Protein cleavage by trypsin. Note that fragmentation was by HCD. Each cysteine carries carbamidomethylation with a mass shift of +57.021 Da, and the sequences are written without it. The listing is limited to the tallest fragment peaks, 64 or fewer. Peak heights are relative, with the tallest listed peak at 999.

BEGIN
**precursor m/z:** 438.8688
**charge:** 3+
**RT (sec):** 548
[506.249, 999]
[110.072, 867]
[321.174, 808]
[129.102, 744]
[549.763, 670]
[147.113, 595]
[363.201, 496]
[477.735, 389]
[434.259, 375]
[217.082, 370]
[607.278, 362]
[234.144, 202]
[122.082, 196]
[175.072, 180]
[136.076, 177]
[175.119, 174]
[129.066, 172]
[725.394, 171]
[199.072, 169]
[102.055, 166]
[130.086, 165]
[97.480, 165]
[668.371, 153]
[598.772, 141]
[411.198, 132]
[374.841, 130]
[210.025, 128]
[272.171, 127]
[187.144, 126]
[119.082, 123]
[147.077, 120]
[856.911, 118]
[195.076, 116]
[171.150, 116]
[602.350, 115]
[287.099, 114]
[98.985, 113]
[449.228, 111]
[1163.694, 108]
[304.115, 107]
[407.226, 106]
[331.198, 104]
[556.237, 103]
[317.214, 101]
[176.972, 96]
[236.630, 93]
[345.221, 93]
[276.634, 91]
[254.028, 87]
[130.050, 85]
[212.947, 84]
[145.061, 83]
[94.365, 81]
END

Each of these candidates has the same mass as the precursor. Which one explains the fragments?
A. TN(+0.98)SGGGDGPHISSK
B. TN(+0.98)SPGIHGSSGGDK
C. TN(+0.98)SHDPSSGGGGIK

Option: A; peptide: TN(+0.98)SGGGDGPHISSK. Counting the matched b and y ions gives 14 for A, 6 for B and 7 for C.

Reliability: 99%
Peak annotations: 110.07 is imm H; 129.10 is y1-H2O; 130.09 is y1-NH3; 145.06 is internal SG; 147.08 is internal SS-CO; 147.11 is y1; 175.07 is internal SS; 199.07 is b2-H2O; 217.08 is b2; 234.14 is y2; 287.10 is internal GGGD; 304.12 is b3; 321.17 is y3; 363.20 is y7++; 434.26 is y4; 449.23 is y9++; 477.74 is y10++; 506.25 is y11++; 549.76 is y12++; 598.77 is y13-NH3++; 607.28 is y13++; 668.37 is y6; 725.39 is y7